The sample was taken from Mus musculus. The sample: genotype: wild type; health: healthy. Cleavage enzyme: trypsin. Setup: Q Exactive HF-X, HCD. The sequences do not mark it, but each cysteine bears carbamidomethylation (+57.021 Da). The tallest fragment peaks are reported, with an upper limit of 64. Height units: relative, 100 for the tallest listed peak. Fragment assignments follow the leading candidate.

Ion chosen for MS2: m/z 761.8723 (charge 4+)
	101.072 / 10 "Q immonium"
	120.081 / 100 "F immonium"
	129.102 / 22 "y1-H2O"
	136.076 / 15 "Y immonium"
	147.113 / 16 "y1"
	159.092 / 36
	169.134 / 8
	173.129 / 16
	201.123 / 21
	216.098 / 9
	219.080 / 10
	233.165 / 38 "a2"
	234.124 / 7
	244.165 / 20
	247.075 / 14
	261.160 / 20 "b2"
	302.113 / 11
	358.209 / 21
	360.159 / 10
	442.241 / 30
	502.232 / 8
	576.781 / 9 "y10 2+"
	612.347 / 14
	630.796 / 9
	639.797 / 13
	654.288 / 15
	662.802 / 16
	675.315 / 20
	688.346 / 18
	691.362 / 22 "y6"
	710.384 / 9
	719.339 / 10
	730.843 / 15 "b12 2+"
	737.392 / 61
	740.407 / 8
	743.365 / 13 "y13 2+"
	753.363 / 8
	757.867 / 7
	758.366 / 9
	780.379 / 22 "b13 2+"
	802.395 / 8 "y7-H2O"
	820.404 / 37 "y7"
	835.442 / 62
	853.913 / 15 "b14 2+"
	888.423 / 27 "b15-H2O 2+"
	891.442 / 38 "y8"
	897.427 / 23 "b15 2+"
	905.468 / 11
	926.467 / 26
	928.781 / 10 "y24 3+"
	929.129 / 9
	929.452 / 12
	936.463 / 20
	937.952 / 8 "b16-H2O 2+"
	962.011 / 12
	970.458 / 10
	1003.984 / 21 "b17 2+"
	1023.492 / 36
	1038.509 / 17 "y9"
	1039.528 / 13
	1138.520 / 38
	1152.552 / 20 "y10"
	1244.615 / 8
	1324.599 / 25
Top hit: FLEEAKNHYQAEVFSVNFAESEEAKK, probability 0.90
Modifications: none | Monoisotopic mass: 3043.4563 Da | Intensity explained: 42% | Bonds covered: 11 of 25 | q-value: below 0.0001
Probably co-isolated: VTWDSTFCAVNPK [z=2] - b2 201.12, y2 244.17, y3 358.21, b4 502.23, y6 688.35, y8 936.46, y9 1023.49, y10 1138.52, y11 1324.60